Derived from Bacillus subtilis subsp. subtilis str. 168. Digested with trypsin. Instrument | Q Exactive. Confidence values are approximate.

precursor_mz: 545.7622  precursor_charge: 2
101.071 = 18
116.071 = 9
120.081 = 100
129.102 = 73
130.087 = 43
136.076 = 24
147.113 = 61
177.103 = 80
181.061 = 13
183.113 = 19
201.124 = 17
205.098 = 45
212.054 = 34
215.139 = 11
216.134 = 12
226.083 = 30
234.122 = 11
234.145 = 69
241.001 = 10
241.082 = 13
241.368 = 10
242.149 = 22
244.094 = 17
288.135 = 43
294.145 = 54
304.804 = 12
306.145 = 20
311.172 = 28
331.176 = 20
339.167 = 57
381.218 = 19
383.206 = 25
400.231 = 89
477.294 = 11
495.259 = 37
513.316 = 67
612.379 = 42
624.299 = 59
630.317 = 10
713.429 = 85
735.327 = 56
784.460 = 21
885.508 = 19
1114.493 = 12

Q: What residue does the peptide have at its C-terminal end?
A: Lysine (K).

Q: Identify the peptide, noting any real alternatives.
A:
1. [Gln->pyro-Glu]-QNLQENFSK	99%

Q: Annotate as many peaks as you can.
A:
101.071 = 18 [Q immonium]
116.071 = 9 [?]
120.081 = 100 [F immonium]
129.102 = 73 [y1-H2O]
130.087 = 43 [y1-NH3]
136.076 = 24 [?]
147.113 = 61 [y1]
177.103 = 80 [?]
181.061 = 13 [?]
183.113 = 19 [?]
201.124 = 17 [?]
205.098 = 45 [?]
212.054 = 34 [?]
215.139 = 11 [?]
216.134 = 12 [y2-H2O]
226.083 = 30 [b2]
234.122 = 11 [?]
234.145 = 69 [y2]
241.001 = 10 [?]
241.082 = 13 [?]
241.368 = 10 [?]
242.149 = 22 [?]
244.094 = 17 [?]
288.135 = 43 [?]
294.145 = 54 [?]
304.804 = 12 [?]
306.145 = 20 [?]
311.172 = 28 [a3]
331.176 = 20 [?]
339.167 = 57 [b3]
381.218 = 19 [y3]
383.206 = 25 [?]
400.231 = 89 [?]
477.294 = 11 [?]
495.259 = 37 [y4]
513.316 = 67 [?]
612.379 = 42 [?]
624.299 = 59 [y5]
630.317 = 10 [?]
713.429 = 85 [?]
735.327 = 56 [y6-NH3]
784.460 = 21 [?]
885.508 = 19 [?]
1114.493 = 12 [?]

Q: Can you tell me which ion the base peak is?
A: m/z 120.081 = F immonium; the immonium ion of phenylalanine.

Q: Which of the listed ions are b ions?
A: b2 and b3.